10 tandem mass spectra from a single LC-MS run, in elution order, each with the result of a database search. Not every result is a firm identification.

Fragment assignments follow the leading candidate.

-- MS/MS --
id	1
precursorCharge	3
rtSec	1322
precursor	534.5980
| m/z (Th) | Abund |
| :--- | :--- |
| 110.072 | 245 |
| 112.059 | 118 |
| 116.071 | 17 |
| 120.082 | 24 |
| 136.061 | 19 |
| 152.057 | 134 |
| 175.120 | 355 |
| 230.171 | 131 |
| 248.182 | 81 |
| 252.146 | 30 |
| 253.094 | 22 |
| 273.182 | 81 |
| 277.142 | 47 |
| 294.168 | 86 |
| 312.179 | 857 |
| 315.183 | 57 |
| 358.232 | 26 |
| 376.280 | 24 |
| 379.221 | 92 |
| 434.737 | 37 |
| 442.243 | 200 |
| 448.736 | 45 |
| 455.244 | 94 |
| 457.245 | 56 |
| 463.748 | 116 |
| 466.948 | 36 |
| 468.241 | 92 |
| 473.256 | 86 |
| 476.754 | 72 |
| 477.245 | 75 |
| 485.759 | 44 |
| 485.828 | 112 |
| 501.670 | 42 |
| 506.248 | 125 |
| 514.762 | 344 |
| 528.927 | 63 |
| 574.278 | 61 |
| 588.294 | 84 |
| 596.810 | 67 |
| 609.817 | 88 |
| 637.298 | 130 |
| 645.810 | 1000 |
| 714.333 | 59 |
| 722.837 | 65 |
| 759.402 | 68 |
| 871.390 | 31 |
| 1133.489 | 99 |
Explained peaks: 175.120 = y1, 312.179 = y2, 574.278 = y4, 358.232 = b1, 473.256 = b2, 315.183 = b3++, 457.245 = b5++, 514.762 = b6++, 588.294 = b7++, 645.810 = b8++, 714.333 = b9++, 294.168 = y2-H2O, 455.244 = b2-H2O, 759.402 = b4-NH3, 448.736 = b5-NH3++, 506.248 = b6-NH3++, 637.298 = b8-NH3++, 528.927 = precursor-NH3+++, 253.094 = HD internal, 110.072 = H immonium, 120.082 = F immonium, 230.171 = intact tag
Peptide matches:
1) [TMT6plex]-QDRFHDFDHR | 0.99
Formula: C67[13C]4H101N22[15N]O20
Intensity explained: 69%
Protein: Scaffold attachment factor B1 (SAFB, Q15424)
Precursor neutral mass: 1600.772 Da

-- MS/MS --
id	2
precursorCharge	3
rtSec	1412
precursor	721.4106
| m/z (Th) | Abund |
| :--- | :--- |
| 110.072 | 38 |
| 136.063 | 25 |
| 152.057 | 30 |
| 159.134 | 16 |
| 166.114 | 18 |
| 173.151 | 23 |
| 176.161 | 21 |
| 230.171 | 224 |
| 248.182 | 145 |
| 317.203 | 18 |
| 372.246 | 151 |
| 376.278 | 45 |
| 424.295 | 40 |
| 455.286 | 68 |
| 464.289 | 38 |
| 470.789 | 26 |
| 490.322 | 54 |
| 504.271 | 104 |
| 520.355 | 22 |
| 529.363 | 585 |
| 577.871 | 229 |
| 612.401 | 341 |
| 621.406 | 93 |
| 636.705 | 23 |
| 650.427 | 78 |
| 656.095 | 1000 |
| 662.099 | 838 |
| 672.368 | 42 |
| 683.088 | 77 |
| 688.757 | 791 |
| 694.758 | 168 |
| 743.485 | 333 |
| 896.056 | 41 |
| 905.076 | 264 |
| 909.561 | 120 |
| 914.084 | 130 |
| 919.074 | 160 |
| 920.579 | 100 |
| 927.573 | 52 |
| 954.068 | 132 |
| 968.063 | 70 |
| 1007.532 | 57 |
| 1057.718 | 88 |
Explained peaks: 376.278 = y1, 490.322 = y2, 424.295 = y3++, 1057.718 = y5, 529.363 = y5++, 317.203 = b1, 612.401 = y7-H3PO4++, 743.485 = b3-H3PO4, 372.246 = b3-H3PO4++, 1007.532 = b5-H3PO4, 504.271 = b5-H3PO4++, 688.757 = precursor-H3PO4+++, 230.171 = intact tag
Peptide matches:
1) [TMT6plex]-SK[TMT6plex]S[Phospho]PS[Phospho]PLK[TMT6plex]NK[TMT6plex] | 0.98
Formula: C79[13C]16H166N18[15N]4O29P2
Intensity explained: 41%
Protein: Pre-mRNA cleavage complex 2 protein Pcf11 (PCF11, O94913)
Precursor neutral mass: 2161.210 Da

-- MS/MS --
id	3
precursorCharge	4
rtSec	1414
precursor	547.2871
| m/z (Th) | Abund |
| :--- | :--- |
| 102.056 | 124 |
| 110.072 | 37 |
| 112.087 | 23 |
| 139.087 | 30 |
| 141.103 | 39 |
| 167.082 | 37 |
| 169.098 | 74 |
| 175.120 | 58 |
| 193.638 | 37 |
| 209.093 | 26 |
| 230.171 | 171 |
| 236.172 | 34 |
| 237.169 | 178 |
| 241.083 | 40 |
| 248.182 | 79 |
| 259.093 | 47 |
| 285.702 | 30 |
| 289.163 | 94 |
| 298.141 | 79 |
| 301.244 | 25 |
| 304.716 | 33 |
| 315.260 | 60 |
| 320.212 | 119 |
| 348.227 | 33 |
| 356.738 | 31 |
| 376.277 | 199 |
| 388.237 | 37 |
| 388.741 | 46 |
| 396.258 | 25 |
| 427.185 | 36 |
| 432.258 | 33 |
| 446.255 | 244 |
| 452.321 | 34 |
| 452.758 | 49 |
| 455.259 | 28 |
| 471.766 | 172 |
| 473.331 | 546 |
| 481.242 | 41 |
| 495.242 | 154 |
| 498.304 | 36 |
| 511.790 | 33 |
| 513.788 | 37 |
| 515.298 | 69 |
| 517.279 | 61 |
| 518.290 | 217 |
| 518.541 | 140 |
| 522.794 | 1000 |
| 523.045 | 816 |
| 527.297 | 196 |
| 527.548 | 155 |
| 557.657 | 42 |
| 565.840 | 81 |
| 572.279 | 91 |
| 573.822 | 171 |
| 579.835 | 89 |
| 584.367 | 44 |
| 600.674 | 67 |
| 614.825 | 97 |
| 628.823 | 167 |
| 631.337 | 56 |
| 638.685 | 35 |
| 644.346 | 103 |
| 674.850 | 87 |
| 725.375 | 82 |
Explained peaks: 175.120 = y1, 289.163 = y2, 388.237 = y4++, 452.758 = y5++, 517.279 = y6++, 573.822 = y7++, 631.337 = y8++, 674.850 = y9++, 725.375 = y10++, 193.638 = b1++, 285.702 = b3++, 320.212 = b4-H3PO4++, 471.766 = b7-H3PO4++, 522.794 = precursor-H3PO4++++, 102.056 = E immonium, 112.087 = R-NH3 immonium, 230.171 = intact tag, 523.045 = precursor-H3PO4++++ 13C
Peptide matches:
1) [TMT6plex]-RLAS[Phospho]TSDIEEK[TMT6plex]ENR | 0.95
Formula: C82[13C]8H155N24[15N]2O34P
Intensity explained: 45%
Protein: Protein phosphatase 1 regulatory subunit 12A (PPP1R12A, O14974)
Precursor neutral mass: 2185.119 Da

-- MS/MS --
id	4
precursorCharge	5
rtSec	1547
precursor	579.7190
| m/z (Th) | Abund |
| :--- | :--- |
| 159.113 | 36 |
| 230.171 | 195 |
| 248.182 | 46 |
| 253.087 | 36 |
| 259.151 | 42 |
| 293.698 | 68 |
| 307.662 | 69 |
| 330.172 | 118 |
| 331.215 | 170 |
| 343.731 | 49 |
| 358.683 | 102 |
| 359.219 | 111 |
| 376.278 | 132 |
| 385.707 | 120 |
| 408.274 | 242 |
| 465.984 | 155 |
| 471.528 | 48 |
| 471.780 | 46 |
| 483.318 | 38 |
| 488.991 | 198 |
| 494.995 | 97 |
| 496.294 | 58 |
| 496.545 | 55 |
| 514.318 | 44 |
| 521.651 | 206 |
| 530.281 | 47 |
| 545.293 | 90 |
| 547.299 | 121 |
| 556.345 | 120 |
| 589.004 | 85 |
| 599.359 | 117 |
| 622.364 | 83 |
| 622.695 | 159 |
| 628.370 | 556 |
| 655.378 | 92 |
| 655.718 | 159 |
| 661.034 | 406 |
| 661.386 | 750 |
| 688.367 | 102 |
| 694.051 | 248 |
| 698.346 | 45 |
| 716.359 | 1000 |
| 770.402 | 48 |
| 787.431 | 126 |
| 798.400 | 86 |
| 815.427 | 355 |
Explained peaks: 376.278 = y1, 343.731 = y4++, 465.984 = y8+++, 521.651 = y9+++, 589.004 = y11+++, 661.034 = y13+++, 694.051 = y14+++, 359.219 = b1, 545.293 = b2, 716.359 = b4, 815.427 = b5, 698.346 = b4-H2O, 798.400 = b5-NH3, 331.215 = a1, 688.367 = a4, 787.431 = a5, 230.171 = intact tag
Peptide matches:
1) [TMT6plex]-EWNGVVSESDS[Phospho]PVK[TMT6plex]RPGRK[TMT6plex] | 0.45
2) [TMT6plex]-EWNGVVS[Phospho]ESDSPVK[TMT6plex]RPGRK[TMT6plex] | 0.30
3) [TMT6plex]-EWNGVVSES[Phospho]DSPVK[TMT6plex]RPGRK[TMT6plex] | 0.20
Too few site-determining ions to place the modification firmly.
Protein: DNA ligase 1 (LIG1, P18858)
Precursor neutral mass: 2893.559 Da

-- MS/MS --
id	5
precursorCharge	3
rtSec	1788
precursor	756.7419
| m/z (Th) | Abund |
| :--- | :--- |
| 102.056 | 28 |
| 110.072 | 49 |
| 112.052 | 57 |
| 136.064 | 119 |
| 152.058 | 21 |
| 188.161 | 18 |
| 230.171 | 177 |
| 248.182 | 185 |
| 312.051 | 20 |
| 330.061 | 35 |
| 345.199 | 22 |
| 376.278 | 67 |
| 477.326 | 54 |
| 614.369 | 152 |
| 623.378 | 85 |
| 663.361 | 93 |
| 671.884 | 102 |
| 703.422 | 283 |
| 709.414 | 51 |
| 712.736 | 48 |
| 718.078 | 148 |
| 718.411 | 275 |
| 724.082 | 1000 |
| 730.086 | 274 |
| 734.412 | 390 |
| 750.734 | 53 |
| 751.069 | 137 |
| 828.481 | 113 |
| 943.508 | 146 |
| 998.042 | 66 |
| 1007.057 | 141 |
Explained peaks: 376.278 = y1, 477.326 = y2, 703.422 = y4, 663.361 = y9++, 345.199 = b1, 828.481 = b5, 943.508 = b6, 614.369 = y9-H3PO4++, 671.884 = y10-H3PO4++, 734.412 = b11-H3PO4++, 724.082 = precursor-H3PO4+++, 750.734 = precursor-H2O+++, 751.069 = precursor-NH3+++, 102.056 = E immonium, 230.171 = intact tag
Peptide matches:
1) [TMT6plex]-DRVLDDVSIRS[Phospho]PETK[TMT6plex] | 0.85
2) [TMT6plex]-DRVLDDVS[Phospho]IRSPETK[TMT6plex] | 0.05
Too few site-determining ions to place the modification firmly.
Formula: C88[13C]8H165N24[15N]2O34P
Intensity explained: 64%
Protein: Nucleosome-remodeling factor subunit BPTF (BPTF, Q12830)
Precursor neutral mass: 2267.204 Da

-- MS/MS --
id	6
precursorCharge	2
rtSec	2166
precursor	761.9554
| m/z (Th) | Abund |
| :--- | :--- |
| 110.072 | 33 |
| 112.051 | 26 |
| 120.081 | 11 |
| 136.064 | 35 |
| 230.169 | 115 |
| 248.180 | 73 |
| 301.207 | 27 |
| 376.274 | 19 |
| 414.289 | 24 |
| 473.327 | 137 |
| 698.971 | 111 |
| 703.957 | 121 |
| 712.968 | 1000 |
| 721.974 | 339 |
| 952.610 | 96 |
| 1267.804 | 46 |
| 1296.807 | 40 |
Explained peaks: 376.274 = y1, 473.327 = y2, 301.207 = b1, 414.289 = b2, 952.610 = b7-H3PO4, 712.968 = precursor-H3PO4++, 230.169 = intact tag
Peptide matches:
1) [TMT6plex]-ALLSLRS[Phospho]PK[TMT6plex] | 0.85
2) [TMT6plex]-ALLS[Phospho]LRSPK[TMT6plex] | 0.10
Too few site-determining ions to place the modification firmly.
Formula: C60[13C]8H122N15[15N]2O19P
Intensity explained: 63%
Protein: Melanoma-associated antigen D2 (MAGED2, Q9UNF1)
Precursor neutral mass: 1521.896 Da

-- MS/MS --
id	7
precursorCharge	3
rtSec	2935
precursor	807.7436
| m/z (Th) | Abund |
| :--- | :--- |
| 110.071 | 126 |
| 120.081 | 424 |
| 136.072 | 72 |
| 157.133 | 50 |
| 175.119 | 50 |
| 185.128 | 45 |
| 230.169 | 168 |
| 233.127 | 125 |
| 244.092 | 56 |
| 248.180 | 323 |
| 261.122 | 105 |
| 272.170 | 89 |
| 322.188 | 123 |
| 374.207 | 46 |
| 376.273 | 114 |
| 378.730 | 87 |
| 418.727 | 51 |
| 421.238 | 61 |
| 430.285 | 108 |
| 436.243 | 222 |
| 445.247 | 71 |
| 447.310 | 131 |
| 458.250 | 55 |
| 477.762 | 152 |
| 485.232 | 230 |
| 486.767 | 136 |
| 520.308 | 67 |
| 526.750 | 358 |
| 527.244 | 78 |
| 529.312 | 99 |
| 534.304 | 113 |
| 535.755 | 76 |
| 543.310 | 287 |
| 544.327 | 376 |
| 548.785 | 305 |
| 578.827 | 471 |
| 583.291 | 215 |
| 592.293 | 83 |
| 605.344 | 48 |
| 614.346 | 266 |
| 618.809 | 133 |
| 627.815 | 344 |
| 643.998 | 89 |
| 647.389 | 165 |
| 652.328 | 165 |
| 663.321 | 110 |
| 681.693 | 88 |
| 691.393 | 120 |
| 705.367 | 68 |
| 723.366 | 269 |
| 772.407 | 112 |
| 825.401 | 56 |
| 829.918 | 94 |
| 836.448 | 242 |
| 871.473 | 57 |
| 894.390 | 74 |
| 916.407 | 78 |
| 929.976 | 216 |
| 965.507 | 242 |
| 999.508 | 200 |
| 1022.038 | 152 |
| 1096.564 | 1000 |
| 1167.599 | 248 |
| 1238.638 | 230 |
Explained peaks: 175.119 = y1, 272.170 = y2, 458.250 = y3, 652.328 = y5, 723.366 = y6, 836.448 = y7, 418.727 = y7++, 999.508 = y8, 1096.564 = y9, 548.785 = y9++, 1167.599 = y10, 1238.638 = y11, 485.232 = b6++, 535.755 = b7++, 592.293 = b8++, 627.815 = b9++, 322.188 = b4-H3PO4++, 378.730 = b5-H3PO4++, 871.473 = b6-H3PO4, 436.243 = b6-H3PO4++, 486.767 = b7-H3PO4++, 526.750 = b7-H2O++, 527.244 = b7-NH3++, 543.310 = b8-H3PO4++, 583.291 = b8-H2O++, 578.827 = b9-H3PO4++, 618.809 = b9-H2O++, 614.346 = b10-H3PO4++, 157.133 = LA-CO internal, 185.128 = LA internal, 233.127 = PY-CO internal, 261.122 = PY internal, 374.207 = PYL internal, 110.071 = H immonium, 230.169 = intact tag
Peptide matches:
1) [TMT6plex]-RTSS[Phospho]LDTLAAPYLAGHWPR | 0.50
2) [TMT6plex]-RTS[Phospho]SLDTLAAPYLAGHWPR | 0.30
3) [TMT6plex]-RT[Phospho]SSLDTLAAPYLAGHWPR | 0.15
Too few site-determining ions to place the modification firmly.
Protein: Protein FAM117B (FAM117B, Q6P1L5)
Precursor neutral mass: 2420.209 Da

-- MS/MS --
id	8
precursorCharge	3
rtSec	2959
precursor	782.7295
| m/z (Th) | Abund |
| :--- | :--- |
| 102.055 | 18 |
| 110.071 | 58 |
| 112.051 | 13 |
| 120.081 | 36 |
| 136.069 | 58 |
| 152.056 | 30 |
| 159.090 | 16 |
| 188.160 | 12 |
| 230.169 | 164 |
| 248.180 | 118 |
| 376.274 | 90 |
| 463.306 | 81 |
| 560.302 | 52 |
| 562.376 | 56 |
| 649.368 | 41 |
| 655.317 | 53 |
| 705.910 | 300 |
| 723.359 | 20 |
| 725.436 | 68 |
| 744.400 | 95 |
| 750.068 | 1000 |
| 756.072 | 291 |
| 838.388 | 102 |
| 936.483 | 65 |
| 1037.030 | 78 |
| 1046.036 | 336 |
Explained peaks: 376.274 = y1, 463.306 = y2, 562.376 = y3, 725.436 = y4, 649.368 = y9++, 705.910 = y10++, 936.483 = y14-H3PO4++, 560.302 = b3-H3PO4, 723.359 = b4-H3PO4, 838.388 = b5-H3PO4, 655.317 = b9-H3PO4++, 750.068 = precursor-H3PO4+++, 120.081 = F immonium, 230.169 = intact tag
Peptide matches:
1) [TMT6plex]-FNS[Phospho]YDISRDTLYVSK[TMT6plex] | 0.99
Formula: C97[13C]8H163N22[15N]2O34P
Intensity explained: 65%
Protein: DENN domain-containing protein 5A (DENND5A, Q6IQ26)
Precursor neutral mass: 2345.167 Da

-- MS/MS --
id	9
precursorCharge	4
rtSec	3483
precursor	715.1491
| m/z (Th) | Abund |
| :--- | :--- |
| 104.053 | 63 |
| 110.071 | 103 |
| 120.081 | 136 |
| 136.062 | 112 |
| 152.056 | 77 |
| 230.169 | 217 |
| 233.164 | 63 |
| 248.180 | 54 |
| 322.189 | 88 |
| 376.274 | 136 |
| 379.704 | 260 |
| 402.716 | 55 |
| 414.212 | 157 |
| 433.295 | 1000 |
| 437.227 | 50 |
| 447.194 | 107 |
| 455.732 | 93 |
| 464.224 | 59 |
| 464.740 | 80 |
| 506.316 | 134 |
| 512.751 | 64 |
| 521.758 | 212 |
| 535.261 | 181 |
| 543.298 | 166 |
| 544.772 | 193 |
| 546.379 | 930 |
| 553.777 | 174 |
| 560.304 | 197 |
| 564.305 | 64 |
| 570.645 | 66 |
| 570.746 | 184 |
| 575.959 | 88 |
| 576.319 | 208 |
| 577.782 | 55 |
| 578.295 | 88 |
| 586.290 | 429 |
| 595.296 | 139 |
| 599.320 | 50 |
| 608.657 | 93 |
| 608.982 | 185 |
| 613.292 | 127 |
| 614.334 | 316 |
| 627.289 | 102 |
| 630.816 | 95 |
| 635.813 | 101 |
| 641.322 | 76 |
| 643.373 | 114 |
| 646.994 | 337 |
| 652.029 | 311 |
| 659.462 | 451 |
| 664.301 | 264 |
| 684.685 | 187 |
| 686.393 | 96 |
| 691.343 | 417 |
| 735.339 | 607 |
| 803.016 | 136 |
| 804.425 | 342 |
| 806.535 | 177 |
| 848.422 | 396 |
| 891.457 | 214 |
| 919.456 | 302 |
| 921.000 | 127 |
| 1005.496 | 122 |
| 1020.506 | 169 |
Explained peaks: 376.274 = y1, 433.295 = y2, 546.379 = y3, 659.462 = y4, 806.535 = y5, 803.016 = y10++, 506.316 = b2, 643.373 = b3, 322.189 = b3++, 379.704 = b4++, 570.746 = b7++, 627.289 = b8++, 575.959 = b10+++, 608.982 = b11+++, 646.994 = b12+++, 684.685 = b13+++, 414.212 = b5-H3PO4++, 464.740 = b6-H3PO4++, 521.758 = b7-H3PO4++, 578.295 = b8-H3PO4++, 635.813 = b9-H3PO4++, 921.000 = b12-H3PO4++, 110.071 = H immonium, 120.081 = F immonium, 230.169 = intact tag
Peptide matches:
1) [TMT6plex]-LYHDS[Phospho]TNIDK[TMT6plex]VNLFILGK[TMT6plex] | 0.90
2) [TMT6plex]-LYHDST[Phospho]NIDK[TMT6plex]VNLFILGK[TMT6plex] | 0.05
Too few site-determining ions to place the modification firmly.
Formula: C120[13C]12H213N27[15N]3O37P
Intensity explained: 46%
Protein: Rho GTPase-activating protein 5 (ARHGAP5, Q13017)
Precursor neutral mass: 2856.567 Da

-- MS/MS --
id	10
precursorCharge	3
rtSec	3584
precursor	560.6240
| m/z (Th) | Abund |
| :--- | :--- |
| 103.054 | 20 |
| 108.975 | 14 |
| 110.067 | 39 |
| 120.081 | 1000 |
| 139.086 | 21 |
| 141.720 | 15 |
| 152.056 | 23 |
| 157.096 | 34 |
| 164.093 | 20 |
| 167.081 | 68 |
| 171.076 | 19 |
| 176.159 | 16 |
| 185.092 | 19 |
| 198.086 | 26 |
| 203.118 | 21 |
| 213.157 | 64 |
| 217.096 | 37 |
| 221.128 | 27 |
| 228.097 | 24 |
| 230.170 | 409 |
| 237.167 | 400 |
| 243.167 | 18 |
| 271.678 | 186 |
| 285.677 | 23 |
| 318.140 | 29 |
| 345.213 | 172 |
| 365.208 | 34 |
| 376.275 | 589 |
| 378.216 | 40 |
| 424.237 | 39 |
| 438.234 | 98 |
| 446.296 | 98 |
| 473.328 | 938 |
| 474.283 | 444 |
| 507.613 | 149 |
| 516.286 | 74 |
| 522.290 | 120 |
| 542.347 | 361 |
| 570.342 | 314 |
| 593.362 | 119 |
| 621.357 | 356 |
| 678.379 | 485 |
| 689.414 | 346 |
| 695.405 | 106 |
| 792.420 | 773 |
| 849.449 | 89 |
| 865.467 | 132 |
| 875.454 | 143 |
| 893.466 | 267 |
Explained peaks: 376.275 = y1, 473.328 = y2, 237.167 = y2++, 621.357 = b3, 678.379 = b4, 792.420 = b5, 893.466 = b6, 542.347 = y3-H3PO4, 271.678 = y3-H3PO4++, 689.414 = y4-H3PO4, 345.213 = y4-H3PO4++, 875.454 = b6-H2O, 446.296 = a2, 593.362 = a3, 120.081 = F immonium, 230.170 = intact tag
Peptide matches:
1) [TMT6plex]-PFFGNTFS[Phospho]PK[TMT6plex] | 0.99
Formula: C72[13C]8H117N14[15N]2O21P
Intensity explained: 75%
Protein: Protein chibby homolog 1 (CBY1, Q9Y3M2)
Precursor neutral mass: 1678.850 Da

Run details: The biological source of the sample is Homo sapiens. The study compares two structurally related multi-kinase inhibitors, foretinib and cabozantinib, in lung cancer cells to explain their different anticancer activity. This dataset holds IMAC phosphoproteomics of H1155 cells treated with either drug or DMSO in duplicate, with all six samples combined in one TMT 6-plex pool and split into fractions. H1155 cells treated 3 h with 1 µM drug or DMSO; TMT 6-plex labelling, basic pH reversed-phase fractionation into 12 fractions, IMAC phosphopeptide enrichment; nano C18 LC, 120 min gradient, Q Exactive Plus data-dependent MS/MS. Proteins were cut into peptides with trypsin.